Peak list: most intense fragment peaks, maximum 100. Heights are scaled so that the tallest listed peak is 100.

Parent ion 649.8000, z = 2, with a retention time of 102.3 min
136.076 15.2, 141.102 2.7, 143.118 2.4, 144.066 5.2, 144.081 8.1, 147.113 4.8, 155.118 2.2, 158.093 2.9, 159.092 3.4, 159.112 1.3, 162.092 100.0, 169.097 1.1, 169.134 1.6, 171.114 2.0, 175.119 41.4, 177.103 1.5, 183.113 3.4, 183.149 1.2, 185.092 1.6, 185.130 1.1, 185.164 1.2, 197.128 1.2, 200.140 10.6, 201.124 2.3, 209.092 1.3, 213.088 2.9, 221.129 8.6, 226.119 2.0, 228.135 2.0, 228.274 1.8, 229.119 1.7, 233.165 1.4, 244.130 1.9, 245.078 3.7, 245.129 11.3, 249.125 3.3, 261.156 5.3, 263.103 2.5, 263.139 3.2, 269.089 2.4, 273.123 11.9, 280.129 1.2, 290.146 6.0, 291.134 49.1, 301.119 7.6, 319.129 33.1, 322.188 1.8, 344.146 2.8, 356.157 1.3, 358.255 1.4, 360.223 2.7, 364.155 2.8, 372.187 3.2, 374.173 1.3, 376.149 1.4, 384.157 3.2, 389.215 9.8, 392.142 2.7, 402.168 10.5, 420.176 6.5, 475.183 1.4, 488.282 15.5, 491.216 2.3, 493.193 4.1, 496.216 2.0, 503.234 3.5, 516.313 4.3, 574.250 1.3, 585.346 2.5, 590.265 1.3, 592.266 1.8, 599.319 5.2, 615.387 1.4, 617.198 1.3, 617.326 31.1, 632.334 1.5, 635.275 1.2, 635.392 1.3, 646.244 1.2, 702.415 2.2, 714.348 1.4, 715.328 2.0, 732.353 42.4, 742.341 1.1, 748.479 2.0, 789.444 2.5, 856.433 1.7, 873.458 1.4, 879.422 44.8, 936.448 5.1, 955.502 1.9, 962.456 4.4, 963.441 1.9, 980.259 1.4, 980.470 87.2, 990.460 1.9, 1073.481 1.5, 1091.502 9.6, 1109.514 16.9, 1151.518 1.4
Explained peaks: a1 (162.092), y8 (980.470), a2 (291.134), y7 (879.422), y6 (732.353), y1 (175.119), b2 (319.129), y5 (617.326), y9 (1109.514), y4 (488.282), y2-NH3 (273.123), b3-H2O (402.168), y3 (389.215), y9-H2O (1091.502), int(TF-CO) (221.129), b2-H2O (301.119), b3 (420.176), y2 (290.146), y5-H2O (599.319), y8-H2O (962.456), int(ETFD) (493.193), int(DE) (245.078), int(TF) (249.125), y3-NH3 (372.187), y1-NH3 (158.093), int(DEV) (344.146), int(FD) (263.103), int(EV-CO) (201.124), int(FDEV) (491.216), y6-NH3 (715.328), y8-NH3 (963.441), int(EV) (229.119), y6-H2O (714.348)
Suggested sequence: (ac)-FETFDEVVDR
Certainty: probable, 85%
Mods: acetylation on the N-terminus; Intensity explained: 76%; Cleavages seen: 9 of 9; Measured neutral mass: 1297.585 Da

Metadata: Material from Bombyx mori was analysed. Cleaved with trypsin. Mass spectrometer: Orbitrap Exploris 480. Fragmentation method: HCD.